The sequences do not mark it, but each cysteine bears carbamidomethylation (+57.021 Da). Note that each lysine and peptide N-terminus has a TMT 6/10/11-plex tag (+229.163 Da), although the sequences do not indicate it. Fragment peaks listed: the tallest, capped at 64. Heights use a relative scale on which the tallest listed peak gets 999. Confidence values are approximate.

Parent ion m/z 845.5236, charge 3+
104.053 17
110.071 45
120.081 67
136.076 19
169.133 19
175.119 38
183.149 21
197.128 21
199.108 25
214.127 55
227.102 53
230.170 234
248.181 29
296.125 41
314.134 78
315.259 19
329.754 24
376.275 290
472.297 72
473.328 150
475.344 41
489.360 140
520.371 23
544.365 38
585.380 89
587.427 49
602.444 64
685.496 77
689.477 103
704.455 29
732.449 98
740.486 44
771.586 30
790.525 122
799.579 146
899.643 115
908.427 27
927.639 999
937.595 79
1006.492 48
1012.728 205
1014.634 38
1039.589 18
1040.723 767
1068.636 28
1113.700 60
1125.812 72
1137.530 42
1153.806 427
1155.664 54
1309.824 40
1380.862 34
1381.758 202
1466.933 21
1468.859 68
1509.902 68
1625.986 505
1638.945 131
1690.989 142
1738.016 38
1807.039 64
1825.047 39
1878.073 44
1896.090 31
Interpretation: KVLQIIPESMFTSLLK, probability 0.99
Mass error: -1.4 ppm | Backbone bonds with an ion: 13 of 15 | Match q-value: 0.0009 | Protein's organism: Homo sapiens | Observed mass: 2533.549 Da | Order not shown by the fragments: V2-L3, P7-E8
What each peak is:
104.053 17 Imm-M
110.071 45 unassigned
120.081 67 Imm-F
136.076 19 unassigned
169.133 19 unassigned
175.119 38 unassigned
183.149 21 unassigned
197.128 21 unassigned
199.108 25 int PE-CO
214.127 55 unassigned
227.102 53 int PE
230.170 234 intact tag
248.181 29 unassigned
296.125 41 int PES-H2O
314.134 78 int PES
315.259 19 unassigned
329.754 24 unassigned
376.275 290 y1
472.297 72 unassigned
473.328 150 unassigned
475.344 41 unassigned
489.360 140 y2
520.371 23 unassigned
544.365 38 unassigned
585.380 89 unassigned
587.427 49 b1
602.444 64 y3
685.496 77 unassigned
689.477 103 y4
704.455 29 unassigned
732.449 98 unassigned
740.486 44 unassigned
771.586 30 a3
790.525 122 y5
799.579 146 b3
899.643 115 a4
908.427 27 unassigned
927.639 999 b4
937.595 79 y6
1006.492 48 unassigned
1012.728 205 a5
1014.634 38 unassigned
1039.589 18 unassigned
1040.723 767 b5
1068.636 28 y7
1113.700 60 unassigned
1125.812 72 a6
1137.530 42 unassigned
1153.806 427 b6
1155.664 54 y8
1309.824 40 unassigned
1380.862 34 unassigned
1381.758 202 y10
1466.933 21 b9
1468.859 68 unassigned
1509.902 68 unassigned
1625.986 505 unassigned
1638.945 131 unassigned
1690.989 142 unassigned
1738.016 38 unassigned
1807.039 64 unassigned
1825.047 39 unassigned
1878.073 44 unassigned
1896.090 31 unassigned

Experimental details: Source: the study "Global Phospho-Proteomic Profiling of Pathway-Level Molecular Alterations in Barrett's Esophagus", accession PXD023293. Source organism: Homo sapiens. The sample: material: esophageal biopsy; multiplexed: Barrett's esophagus, paired adjacent normal and non-Barrett's control biopsies. Enzymatic digestion was performed using trypsin. Measured on Q Exactive HF-X. Note that fragments of known charge are reported as if singly charged.